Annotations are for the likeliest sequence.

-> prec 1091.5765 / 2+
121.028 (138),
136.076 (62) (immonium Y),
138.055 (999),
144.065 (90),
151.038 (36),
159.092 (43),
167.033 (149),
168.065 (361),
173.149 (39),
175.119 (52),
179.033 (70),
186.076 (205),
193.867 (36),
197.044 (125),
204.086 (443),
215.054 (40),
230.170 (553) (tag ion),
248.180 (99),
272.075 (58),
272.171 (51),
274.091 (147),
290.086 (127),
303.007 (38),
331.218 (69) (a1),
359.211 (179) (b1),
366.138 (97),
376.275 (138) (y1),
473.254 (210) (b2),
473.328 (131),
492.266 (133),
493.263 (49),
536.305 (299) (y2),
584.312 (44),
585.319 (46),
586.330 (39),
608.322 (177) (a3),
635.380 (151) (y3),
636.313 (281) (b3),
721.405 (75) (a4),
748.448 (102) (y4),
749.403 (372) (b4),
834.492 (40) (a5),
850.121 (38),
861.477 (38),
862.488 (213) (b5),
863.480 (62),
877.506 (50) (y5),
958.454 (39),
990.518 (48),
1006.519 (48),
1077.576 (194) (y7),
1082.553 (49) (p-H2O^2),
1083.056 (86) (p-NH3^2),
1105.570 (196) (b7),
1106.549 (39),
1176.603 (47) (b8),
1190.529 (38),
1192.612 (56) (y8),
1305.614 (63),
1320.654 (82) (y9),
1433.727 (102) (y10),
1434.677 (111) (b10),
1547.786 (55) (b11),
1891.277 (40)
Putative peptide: [+229.1629]-ENYLIQDAEEIVC[+57.0215]K[+229.1629]
Assignment confidence: high
Could also be: none
Molecular formula: C90[13C]8H158N20[15N]2O31S
Theoretical neutral mass: 2181.1393 Da
Error: -0.4 ppm
Explained intensity: 48%
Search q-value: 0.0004
Neutral mass: 2181.138 Da
Order not fixed by the main ion series: none

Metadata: Source species: Bos taurus. Plasma proteins reduced (DTT), alkylated (IAA), acetone-precipitated, trypsin-digested, TMT 10plex labelled with a pooled internal standard (126); nano-LC C18 120 min gradient, Q Exactive Plus, positive mode, DDA Top8, HCD. Sample details: strain: Holstein; material: blood plasma. Enzyme used for proteolysis: trypsin. MS used: Q Exactive Plus.